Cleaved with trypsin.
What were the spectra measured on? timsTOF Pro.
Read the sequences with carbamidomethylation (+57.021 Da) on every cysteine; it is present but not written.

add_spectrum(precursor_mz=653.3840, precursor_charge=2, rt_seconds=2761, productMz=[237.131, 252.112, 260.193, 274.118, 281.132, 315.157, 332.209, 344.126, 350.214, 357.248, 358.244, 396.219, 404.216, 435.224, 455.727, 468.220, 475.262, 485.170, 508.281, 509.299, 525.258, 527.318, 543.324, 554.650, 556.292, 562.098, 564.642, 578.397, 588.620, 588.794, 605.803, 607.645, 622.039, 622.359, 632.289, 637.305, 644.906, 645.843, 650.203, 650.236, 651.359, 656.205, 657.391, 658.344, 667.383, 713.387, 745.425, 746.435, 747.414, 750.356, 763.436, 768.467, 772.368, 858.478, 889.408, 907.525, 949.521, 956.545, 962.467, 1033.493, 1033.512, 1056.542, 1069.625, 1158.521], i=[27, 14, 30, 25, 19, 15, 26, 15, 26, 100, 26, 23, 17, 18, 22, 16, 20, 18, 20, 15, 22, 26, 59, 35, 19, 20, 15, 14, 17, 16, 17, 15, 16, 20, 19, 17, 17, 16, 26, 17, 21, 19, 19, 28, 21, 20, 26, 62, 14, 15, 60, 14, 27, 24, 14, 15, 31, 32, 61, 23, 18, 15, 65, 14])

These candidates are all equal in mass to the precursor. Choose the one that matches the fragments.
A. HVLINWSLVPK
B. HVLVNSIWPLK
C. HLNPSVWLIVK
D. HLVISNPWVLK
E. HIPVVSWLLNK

Best fit: B
For the b and y ions, the match counts are 5 for A, 10 for B, 0 for C, 3 for D and 0 for E.

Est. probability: 99%
What each peak is:
m/z 260.193: y2 +LK
m/z 357.248: y3 +P
m/z 543.324: y4 +W
m/z 956.545: y8
m/z 1069.625: y9 +L
m/z 237.131: b2 +HV
m/z 350.214: b3 +L
m/z 763.436: b7
m/z 949.521: b8 +W
m/z 475.262: b8^2
m/z 332.209: b3-H2O
m/z 745.425: b7-H2O